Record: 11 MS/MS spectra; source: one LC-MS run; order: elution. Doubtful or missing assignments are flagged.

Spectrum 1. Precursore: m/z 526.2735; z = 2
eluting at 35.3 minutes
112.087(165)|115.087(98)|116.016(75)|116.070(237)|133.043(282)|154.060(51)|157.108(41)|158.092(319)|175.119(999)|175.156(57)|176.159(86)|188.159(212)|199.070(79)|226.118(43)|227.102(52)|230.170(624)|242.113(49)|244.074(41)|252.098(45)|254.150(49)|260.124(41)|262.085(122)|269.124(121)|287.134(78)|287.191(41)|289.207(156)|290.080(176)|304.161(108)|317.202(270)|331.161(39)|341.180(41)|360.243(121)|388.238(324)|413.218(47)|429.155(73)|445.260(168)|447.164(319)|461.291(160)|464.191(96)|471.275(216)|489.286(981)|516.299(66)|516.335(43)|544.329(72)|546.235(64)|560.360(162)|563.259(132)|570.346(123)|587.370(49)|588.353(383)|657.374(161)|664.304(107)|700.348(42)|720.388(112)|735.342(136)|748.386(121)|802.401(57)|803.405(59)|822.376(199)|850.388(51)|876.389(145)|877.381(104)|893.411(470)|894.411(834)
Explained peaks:
175.12 y1
304.16 y2
464.19 y3
563.26 y4
664.30 y5
735.34 y6
317.20 b1
388.24 b2
489.29 b3
588.35 b4
748.39 b5
157.11 y1-H2O
158.09 y1-NH3
287.13 y2-NH3
447.16 y3-NH3
546.24 y4-NH3
471.28 b3-H2O
570.35 b4-H2O
289.21 a1
360.24 a2
461.29 a3
560.36 a4
720.39 a5
262.09 C[Carbamidomethyl]E-CO internal
290.08 C[Carbamidomethyl]E internal
112.09 R-NH3 immonium
133.04 C(cam) immonium
230.17 tag ion
Candidate peptides:
1) [TMT6plex]-SATVC[Carbamidomethyl]ER - 90%
Mods: a TMT 6/10/11-plex tag on the N-terminus and carbamidomethylation on C5; Calculated monoisotopic mass: 1050.5331 Da; Protein match: Stromal cell-derived factor 2 (SDF2, Q99470); Protein's organism: Homo sapiens

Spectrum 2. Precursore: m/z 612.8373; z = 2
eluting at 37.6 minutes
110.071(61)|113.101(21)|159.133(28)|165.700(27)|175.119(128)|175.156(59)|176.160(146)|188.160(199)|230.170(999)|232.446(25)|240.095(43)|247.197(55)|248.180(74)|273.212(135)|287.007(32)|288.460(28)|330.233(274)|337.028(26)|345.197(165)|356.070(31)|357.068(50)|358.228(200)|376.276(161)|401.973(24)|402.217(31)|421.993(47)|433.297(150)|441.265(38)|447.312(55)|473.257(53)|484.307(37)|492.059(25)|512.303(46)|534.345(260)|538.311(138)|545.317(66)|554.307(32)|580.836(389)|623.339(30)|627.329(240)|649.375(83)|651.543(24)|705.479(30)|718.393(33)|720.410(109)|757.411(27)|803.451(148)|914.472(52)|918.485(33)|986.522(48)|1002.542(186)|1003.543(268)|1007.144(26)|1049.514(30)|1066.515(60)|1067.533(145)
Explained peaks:
376.28 y1
433.30 y2
534.35 y3
649.38 y4
720.41 y5
358.23 b1
803.45 y6-CH4SO
441.27 b2-CH4SO
512.30 b3-CH4SO
627.33 b4-CH4SO
330.23 a1
580.84 prec-CH4SO++
230.17 tag ion
Candidate peptides:
1) [TMT6plex]-QM[Oxidation]ADTGK[TMT6plex] - 95%
Mods: a TMT 6/10/11-plex tag on the N-terminus, oxidation on M2 and a TMT 6/10/11-plex tag on K7; Calculated monoisotopic mass: 1223.6586 Da; Protein match: Heterogeneous nuclear ribonucleoprotein U (HNRNPU, Q00839); Protein's organism: Homo sapiens

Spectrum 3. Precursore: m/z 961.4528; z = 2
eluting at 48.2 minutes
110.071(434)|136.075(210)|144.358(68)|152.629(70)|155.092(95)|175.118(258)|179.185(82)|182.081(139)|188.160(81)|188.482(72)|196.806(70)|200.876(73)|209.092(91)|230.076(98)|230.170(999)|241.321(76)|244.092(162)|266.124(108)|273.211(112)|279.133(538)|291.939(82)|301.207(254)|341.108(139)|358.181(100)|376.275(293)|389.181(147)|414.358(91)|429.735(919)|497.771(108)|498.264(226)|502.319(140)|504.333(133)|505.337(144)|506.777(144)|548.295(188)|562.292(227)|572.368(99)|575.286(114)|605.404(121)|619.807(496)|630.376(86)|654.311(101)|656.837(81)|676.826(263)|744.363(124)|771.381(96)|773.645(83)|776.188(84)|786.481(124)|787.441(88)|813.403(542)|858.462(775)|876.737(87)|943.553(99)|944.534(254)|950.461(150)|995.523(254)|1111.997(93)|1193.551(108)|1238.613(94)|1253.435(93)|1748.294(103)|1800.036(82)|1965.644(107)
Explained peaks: -
Candidate peptides: no confident match

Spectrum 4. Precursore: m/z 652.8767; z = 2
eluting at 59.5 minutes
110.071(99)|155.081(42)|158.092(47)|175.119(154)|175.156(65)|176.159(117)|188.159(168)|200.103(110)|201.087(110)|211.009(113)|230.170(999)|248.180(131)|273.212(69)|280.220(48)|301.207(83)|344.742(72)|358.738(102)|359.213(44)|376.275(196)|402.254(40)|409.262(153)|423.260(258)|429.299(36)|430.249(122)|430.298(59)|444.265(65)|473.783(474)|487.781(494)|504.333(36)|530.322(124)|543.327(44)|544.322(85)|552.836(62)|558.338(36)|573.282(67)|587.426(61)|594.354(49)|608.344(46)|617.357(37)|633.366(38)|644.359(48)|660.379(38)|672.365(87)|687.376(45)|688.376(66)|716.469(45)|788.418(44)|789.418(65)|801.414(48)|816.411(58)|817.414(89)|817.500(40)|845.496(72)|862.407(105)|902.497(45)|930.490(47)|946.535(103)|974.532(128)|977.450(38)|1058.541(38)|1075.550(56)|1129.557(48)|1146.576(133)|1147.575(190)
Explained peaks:
376.28 y1
504.33 y2
633.37 y3
301.21 b1
430.25 b2
543.33 b3
672.37 b4
801.41 b5
273.21 a1
402.25 a2
644.36 prec-NH3++
230.17 tag ion
Candidate peptides:
1) [TMT6plex]-AELEEQK[TMT6plex] - 65%

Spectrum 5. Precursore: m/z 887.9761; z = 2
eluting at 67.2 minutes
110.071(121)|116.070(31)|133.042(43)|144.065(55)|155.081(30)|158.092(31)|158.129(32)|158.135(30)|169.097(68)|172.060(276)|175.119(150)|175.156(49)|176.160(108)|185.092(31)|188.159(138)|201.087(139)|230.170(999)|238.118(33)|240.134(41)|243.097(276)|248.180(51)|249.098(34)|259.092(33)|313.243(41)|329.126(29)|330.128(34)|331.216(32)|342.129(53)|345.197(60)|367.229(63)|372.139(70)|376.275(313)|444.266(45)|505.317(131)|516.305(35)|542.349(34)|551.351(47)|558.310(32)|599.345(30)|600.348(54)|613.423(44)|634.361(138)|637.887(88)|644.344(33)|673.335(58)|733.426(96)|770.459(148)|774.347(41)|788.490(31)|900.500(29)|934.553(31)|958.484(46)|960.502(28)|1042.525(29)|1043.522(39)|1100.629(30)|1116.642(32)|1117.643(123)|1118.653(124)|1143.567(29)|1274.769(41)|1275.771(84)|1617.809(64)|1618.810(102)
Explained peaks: -
Candidate peptides: unassigned

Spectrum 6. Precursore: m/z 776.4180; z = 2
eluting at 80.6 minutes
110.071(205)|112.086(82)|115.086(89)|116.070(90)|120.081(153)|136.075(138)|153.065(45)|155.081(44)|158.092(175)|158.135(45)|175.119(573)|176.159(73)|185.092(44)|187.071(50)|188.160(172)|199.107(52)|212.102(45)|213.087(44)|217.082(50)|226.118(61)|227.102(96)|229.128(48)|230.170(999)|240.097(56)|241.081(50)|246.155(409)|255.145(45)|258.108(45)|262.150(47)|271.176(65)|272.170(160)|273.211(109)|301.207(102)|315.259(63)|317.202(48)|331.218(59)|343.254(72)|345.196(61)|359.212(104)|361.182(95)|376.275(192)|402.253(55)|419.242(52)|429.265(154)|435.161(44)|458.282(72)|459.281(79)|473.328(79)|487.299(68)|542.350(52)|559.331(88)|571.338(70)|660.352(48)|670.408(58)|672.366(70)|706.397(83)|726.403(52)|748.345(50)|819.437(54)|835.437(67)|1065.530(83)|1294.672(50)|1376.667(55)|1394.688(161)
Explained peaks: -
Candidate peptides: unidentified

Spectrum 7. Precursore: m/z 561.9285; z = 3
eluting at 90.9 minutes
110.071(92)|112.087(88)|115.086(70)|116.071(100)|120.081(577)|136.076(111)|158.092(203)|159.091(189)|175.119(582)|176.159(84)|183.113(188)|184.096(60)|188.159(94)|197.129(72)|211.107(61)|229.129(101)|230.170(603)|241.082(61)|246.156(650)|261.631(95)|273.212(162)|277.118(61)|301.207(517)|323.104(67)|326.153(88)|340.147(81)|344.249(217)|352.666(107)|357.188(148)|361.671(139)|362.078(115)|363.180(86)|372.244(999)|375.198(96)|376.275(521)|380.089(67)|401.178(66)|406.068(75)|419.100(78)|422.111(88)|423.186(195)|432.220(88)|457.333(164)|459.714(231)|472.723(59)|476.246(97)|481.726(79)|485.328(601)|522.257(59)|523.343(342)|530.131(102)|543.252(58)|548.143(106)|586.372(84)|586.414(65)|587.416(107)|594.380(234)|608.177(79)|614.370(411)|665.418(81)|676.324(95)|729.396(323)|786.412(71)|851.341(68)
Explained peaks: -
Candidate peptides: unidentified

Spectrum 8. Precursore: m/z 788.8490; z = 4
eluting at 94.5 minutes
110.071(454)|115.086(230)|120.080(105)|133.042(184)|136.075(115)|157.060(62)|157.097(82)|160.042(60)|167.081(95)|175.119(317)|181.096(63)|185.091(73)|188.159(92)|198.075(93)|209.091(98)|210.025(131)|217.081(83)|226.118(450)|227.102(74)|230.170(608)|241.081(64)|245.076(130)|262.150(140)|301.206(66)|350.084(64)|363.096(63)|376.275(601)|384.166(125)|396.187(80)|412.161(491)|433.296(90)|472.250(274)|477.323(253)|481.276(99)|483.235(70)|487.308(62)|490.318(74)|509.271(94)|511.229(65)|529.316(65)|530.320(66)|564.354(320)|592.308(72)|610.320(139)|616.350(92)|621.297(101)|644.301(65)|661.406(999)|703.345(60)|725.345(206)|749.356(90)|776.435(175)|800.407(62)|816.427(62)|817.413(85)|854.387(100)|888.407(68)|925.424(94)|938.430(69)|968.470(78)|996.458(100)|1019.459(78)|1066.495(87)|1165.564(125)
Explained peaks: -
Candidate peptides: unidentified

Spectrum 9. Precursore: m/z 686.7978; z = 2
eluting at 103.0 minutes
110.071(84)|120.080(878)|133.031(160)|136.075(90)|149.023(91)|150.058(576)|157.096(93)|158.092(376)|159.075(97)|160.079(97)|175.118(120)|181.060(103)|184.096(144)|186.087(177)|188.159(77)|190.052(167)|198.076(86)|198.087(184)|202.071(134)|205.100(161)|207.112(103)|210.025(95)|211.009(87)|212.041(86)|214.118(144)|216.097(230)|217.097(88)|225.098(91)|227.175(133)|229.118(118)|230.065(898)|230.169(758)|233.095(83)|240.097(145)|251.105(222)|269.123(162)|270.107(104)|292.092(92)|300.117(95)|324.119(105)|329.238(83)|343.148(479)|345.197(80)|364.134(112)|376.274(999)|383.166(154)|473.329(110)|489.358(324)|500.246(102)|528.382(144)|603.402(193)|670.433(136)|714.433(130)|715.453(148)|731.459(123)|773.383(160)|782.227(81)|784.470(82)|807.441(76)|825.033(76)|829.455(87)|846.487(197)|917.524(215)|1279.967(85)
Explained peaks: -
Candidate peptides: unidentified

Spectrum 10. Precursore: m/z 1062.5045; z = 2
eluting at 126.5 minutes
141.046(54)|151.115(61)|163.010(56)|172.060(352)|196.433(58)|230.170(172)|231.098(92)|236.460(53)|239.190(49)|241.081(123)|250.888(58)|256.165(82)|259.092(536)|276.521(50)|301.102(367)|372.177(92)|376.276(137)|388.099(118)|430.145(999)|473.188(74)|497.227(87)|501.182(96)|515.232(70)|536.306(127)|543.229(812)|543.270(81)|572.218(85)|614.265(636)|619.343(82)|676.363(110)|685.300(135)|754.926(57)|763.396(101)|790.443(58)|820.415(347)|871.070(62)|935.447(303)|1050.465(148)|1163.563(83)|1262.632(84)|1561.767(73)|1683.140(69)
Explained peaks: -
Candidate peptides: no peptide assigned

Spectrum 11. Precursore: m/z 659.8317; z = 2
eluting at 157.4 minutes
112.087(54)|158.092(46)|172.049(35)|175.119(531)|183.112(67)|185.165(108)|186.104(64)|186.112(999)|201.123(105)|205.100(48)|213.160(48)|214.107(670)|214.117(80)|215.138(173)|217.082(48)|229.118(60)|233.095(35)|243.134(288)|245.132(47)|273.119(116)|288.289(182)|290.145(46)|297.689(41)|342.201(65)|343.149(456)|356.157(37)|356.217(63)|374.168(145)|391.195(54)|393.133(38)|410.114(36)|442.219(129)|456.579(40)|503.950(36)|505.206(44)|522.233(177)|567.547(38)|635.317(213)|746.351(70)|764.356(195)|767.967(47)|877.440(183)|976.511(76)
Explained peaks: -
Candidate peptides: none found

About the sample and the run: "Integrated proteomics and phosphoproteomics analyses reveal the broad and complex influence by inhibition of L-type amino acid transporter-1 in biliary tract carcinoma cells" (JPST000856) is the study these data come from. Taxon: Homo sapiens. The sample: strain: KKU-213; material: biliary tract cancer cells; extract: whole proteome. The digest was prepared with trypsin. The instrument used was Q Exactive.